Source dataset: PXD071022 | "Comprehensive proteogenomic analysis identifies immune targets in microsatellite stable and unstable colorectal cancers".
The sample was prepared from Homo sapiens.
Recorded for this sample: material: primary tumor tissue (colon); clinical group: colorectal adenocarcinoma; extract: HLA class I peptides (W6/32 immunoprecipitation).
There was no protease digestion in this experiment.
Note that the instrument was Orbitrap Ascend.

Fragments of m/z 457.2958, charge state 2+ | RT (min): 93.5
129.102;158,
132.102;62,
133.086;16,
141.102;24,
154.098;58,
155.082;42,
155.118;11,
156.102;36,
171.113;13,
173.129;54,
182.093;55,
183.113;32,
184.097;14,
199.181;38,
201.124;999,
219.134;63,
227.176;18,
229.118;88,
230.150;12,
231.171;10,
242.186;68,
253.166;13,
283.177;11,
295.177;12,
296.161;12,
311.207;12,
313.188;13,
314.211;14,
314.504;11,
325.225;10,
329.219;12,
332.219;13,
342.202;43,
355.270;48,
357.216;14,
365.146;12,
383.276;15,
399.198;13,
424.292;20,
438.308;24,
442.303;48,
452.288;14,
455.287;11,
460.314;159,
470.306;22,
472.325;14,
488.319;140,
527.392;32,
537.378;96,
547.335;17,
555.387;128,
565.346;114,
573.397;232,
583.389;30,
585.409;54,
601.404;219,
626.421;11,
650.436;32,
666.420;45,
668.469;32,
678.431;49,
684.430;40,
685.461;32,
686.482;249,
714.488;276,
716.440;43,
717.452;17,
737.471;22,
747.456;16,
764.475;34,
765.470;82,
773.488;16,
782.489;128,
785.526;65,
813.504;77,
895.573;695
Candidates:
1) QALLRISL (99%)
Mods: none | Formula: C41H76N12O11 | Calculated monoisotopic mass: 912.5757 Da | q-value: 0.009 | Protein: SERTA domain-containing protein 3 (SERTAD3, Q9UJW9) | Protein's organism: Homo sapiens | Measured neutral mass: 912.577 Da | Residues the ladder does not order: none
Peak labels: 132.102 y1; 219.134 y2; 332.219 y3; 488.319 y4; 601.404 y5; 714.488 y6; 785.526 y7; 313.188 b3; 782.489 b7; 201.124 y2-H2O; 314.211 y3-H2O; 470.306 y4-H2O; 583.389 y5-H2O; 182.093 b2-H2O; 295.177 b3-H2O; 296.161 b3-NH3; 565.346 b5-NH3; 283.177 b5-NH3++; 678.431 b6-NH3; 764.475 b7-H2O; 765.470 b7-NH3; 199.181 int. LL-CO; 227.176 int. LL; 383.276 int. LLR